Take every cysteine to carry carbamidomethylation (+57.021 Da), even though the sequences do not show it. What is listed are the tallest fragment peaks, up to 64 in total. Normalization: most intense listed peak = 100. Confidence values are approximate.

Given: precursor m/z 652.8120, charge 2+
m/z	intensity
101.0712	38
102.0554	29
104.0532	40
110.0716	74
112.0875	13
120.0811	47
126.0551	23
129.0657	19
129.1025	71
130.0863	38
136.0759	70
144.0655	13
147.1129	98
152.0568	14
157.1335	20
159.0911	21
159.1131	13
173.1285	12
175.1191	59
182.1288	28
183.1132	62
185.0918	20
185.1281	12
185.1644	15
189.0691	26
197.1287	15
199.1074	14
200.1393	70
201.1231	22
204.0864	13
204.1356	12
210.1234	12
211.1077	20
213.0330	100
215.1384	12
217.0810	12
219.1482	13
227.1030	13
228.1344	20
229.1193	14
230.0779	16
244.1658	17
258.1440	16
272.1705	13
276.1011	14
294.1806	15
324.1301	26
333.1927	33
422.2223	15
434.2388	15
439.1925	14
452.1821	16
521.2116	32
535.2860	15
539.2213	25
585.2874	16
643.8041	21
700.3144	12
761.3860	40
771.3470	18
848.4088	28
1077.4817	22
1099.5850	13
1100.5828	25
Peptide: QVNDSPETTWK - 0.99
Molecular formula: C56H85N15O21
Error: +3.8 ppm
Explained intensity: 35%
Bond coverage: 7 of 10
From protein: Peptidase C1A papain C-terminal domain-containing protein (CELE_Y65B4A.2, V6CLS8)
Position in protein: 100-110
Protein's organism: Caenorhabditis elegans
Stretches of unproven order: Q1-V2, N3-D4, P6-E7
Peak identities:
147.1129 y1
333.1927 y2
434.2388 y3
535.2860 y4
761.3860 y6
848.4088 y7
1077.4817 y9
228.1344 b2
129.1025 y1-H2O
130.0863 y1-NH3
210.1234 b2-H2O
211.1077 b2-NH3
439.1925 b4-H2O
101.0712 a1
200.1393 a2
643.8041 parent-H2O++
102.0554 imm E
159.0911 imm W

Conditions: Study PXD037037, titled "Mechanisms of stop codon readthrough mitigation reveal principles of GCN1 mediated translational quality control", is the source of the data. Organisms in this study: Caenorhabditis elegans and Homo sapiens. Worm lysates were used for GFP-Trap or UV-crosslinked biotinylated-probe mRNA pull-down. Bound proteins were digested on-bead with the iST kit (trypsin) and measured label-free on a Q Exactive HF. Cleaved with trypsin. These are HCD spectra acquired on Q Exactive HF.